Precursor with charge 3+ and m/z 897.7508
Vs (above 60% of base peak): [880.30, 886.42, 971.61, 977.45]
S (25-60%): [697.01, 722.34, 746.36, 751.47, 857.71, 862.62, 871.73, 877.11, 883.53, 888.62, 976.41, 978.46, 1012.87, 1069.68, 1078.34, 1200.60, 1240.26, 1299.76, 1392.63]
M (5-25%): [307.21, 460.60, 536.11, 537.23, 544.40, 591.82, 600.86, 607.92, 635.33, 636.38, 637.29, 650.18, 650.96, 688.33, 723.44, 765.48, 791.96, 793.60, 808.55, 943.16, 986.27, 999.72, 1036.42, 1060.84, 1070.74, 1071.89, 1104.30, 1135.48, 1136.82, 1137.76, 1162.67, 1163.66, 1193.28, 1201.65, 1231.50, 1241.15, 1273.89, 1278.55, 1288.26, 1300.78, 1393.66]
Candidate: IVGVEHFTGPYVNDGQ(deam)GPTSVNDC(cam)K
Conf.: 0.55
Not ruled out: IVGVEHFTGPYVN(deam)DGQGPTSVNDC(cam)K [0.30]; IVGVEHFTGPYVNDGQGPTSVN(deam)DC(cam)K [0.10]
Observed mass: 2690.231 Da
Matched peaks (best match):
307.21	y_2
460.60	y_8(2+)
536.11	y_4
600.86	b_11(2+)
635.33	y_5
697.01	y_13(2+)
722.34	y_6
723.44	y_6 M+1
746.36	y_14(2+)
793.60	b_15(2+)
857.71	b_16(2+)
883.53	b_8
886.42	b_17(2+)
977.45	y_9
1069.68	b_21-H2O(2+)
1078.34	b_21(2+)
1135.48	b_22(2+)
1193.28	b_23(2+)
1200.60	b_11
1201.65	b_11 M+1
1240.26	y_23(2+)
1278.55	y_12
1299.76	b_12
1300.78	b_12 M+1
1392.63	y_13
1393.66	y_13 M+1

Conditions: The sample under study is from Arabidopsis thaliana. Digest: trypsin. Run on LTQ Orbitrap Velos. Fragment m/z values are accurate only to about 0.5.